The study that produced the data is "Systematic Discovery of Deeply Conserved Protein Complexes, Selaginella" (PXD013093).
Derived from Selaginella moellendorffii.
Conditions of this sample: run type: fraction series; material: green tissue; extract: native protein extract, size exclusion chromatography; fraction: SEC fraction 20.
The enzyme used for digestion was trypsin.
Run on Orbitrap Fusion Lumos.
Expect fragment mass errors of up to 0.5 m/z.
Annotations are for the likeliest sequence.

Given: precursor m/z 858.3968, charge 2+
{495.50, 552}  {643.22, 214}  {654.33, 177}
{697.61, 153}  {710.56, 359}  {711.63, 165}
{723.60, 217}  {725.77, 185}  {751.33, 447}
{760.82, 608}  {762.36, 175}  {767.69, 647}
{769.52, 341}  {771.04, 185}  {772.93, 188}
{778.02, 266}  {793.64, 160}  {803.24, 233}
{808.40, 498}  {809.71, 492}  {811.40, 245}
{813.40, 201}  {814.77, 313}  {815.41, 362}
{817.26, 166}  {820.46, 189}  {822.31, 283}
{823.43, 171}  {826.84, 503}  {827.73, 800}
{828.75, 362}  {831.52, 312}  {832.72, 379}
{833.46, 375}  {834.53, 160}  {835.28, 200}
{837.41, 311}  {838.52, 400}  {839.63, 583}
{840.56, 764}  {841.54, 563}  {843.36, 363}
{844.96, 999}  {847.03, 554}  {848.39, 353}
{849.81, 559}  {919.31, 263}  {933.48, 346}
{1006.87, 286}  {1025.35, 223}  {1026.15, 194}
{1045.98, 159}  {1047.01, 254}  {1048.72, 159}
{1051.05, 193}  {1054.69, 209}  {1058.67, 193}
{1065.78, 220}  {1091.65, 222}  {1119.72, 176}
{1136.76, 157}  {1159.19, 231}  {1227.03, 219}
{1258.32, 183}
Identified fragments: 710.56: b6, 711.63: b6 13C, 849.81: p-18^2, 919.31: y8, 1119.72: y10
Best hit: SKHDEISETAQGEER
Match confidence: 90%
Not ruled out: n/a
Modifications: none
Precursor mass error: +1.9 ppm
Explained intensity: 7%
Cleavages seen: 3 of 14
Protein match: Lipocalin/cytosolic fatty-acid binding domain-containing protein (SELMODRAFT_272172, D8T5U1)
Order not fixed by the main ion series: S1-E5, E8-R15